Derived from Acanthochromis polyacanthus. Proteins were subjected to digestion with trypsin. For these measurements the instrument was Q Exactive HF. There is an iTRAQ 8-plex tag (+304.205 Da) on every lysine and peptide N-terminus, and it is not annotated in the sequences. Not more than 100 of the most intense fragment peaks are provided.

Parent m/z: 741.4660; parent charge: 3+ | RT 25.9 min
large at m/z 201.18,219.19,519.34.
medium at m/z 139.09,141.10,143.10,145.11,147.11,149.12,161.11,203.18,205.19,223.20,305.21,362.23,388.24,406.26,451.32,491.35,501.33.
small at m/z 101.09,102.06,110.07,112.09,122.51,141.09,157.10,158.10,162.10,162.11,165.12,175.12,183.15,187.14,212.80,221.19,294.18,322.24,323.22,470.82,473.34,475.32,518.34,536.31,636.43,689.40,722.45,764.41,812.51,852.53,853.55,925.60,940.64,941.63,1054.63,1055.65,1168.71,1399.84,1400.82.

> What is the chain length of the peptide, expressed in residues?
12 amino acid residues.

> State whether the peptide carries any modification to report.
Negative.

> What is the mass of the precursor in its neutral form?
2221.376 Da, from (m/z − 1.00728) × 3.

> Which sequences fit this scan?
TLPPVLELDGKK
How sure: very strong, 99%
Other possibilities: none

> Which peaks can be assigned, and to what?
{"imm(E)": 102.06, "int PPV": 294.18, "whole tag": 305.21, "b1": 406.26, "y1": 451.32, "y3++": 470.82, "a2": 491.35, "b2-H2O": 501.33, "b2": 519.34, "int PPVLE": 536.31, "b5": 812.51, "y10++": 852.53, "b6": 925.60, "y3": 940.64, "b7": 1054.63, "y4": 1055.65}

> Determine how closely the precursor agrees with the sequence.
Taking 741.4677 as the calculated m/z, the error equals -2.3 ppm.

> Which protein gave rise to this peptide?
Adenylyl cyclase-associated protein (A0A3Q1GGP0), residues 315 to 326.